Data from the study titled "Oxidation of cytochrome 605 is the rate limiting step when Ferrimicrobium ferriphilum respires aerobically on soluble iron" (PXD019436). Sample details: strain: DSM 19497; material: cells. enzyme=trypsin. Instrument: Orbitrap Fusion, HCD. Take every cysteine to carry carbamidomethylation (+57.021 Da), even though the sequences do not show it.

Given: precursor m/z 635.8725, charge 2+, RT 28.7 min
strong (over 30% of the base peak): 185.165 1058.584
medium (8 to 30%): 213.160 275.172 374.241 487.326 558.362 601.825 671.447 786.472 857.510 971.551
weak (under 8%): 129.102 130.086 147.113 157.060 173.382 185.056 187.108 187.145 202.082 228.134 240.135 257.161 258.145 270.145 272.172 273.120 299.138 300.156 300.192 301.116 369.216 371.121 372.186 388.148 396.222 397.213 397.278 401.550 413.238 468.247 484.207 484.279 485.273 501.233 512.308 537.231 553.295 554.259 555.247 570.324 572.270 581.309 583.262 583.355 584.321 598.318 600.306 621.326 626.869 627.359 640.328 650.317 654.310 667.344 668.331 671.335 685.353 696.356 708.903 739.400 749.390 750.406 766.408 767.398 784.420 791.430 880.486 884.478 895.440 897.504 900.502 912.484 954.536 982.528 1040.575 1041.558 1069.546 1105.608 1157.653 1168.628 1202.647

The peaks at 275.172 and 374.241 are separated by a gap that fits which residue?
For a gap of 99.069, the match is valine (V), with residue mass 99.068.

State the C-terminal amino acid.
It is lysine (K).

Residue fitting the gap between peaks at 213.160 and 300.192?
Gap of 87.032 observed, consistent with residue mass 87.032 for serine (S).

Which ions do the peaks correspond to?
y(1) = 147.113 | y(2) = 275.172 | y(3) = 374.241 | y(4) = 487.326 | y(5) = 558.362 | y(6) = 671.447 | y(7) = 786.472 | y(8) = 857.510 | y(9) = 971.551 | y(10) = 1058.584 | y(11) = 1157.653 | b(2) = 213.160 | b(3) = 300.192 | b(5) = 485.273 | b(8) = 784.420 | b(9) = 897.504 | y(1)-H2O = 129.102 | y(1)-NH3 = 130.086 | y(2)-H2O = 257.161 | y(2)-NH3 = 258.145 | y(10)-H2O = 1040.575 | y(10)-NH3 = 1041.558 | y(11)-H2O²⁺ = 570.324 | b(4)-H2O = 396.222 | b(5)-NH3 = 468.247 | b(7)-NH3 = 696.356 | b(8)-H2O = 766.408 | b(8)-NH3 = 767.398 | b(9)-NH3 = 880.486 | a(2) = 185.165 | p-H2O²⁺ = 626.869 | p-NH3²⁺ = 627.359 | VS internal = 187.108 | SN internal = 202.082 | VQ internal = 228.134 | SNA internal = 273.120 | ADL internal = 300.156 | NAD internal = 301.116 | VSNA internal = 372.186 | SNAD internal = 388.148 | LALV internal = 397.278 | DLAL internal = 413.238

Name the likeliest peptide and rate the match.
  LVSNADLALVQK [0.99]

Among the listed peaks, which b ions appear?
b2, b3, b5, b8 and b9.